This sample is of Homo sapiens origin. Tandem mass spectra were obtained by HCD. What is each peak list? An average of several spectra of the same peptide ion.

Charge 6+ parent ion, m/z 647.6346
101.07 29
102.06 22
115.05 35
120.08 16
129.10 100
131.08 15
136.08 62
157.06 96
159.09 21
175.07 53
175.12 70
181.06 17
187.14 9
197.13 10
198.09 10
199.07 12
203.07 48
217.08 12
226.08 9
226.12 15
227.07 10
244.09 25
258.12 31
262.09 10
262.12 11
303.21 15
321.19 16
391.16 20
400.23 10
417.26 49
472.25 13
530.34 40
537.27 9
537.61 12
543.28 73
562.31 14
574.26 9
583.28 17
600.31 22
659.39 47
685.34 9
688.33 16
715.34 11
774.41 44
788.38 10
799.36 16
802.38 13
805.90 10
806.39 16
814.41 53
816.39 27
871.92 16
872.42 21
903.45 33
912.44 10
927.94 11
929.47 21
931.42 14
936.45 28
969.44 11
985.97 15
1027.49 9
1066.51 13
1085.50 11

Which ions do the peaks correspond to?
y12^3+ 543.28
y1 175.12
imm. Y 136.08
a2 175.07
y12^2+ 814.41
y3 417.26
b2 203.07
y5 659.39
y6 774.41
y4 530.34
y7 903.45
imm. Q 101.07
y14^2+ 936.45
int(DQ) 244.09
imm. E 102.06
y13^2+ isotope 872.42
y12-NH3^2+ isotope 806.39
y5-H2O^2+ 321.19
y13^2+ 871.92
y2 303.21
y15^2+ 985.97
int(YRNK) 562.31
b7 802.38
y8 1066.51
int(SRLD) 472.25
int(SE) 217.08
int(SE-H2O) 199.07
y14-NH3^2+ 927.94
int(NM[+15.9949]) 262.09
y12-NH3^2+ 805.90
y3-NH3 400.23
b5 574.26

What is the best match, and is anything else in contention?
1) SDQSRLDSELKNM[+15.9949]QDM[+15.9949]VEDYRNKYEDEINKR - almost certain

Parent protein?
Keratin, type II cytoskeletal 1 (KRT1, P04264), residues 247 to 277.

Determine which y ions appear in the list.
y1, y2, y3, y4, y5, y6, y7, y8, y12, y13, y14 and y15.

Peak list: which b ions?
b2, b5 and b7.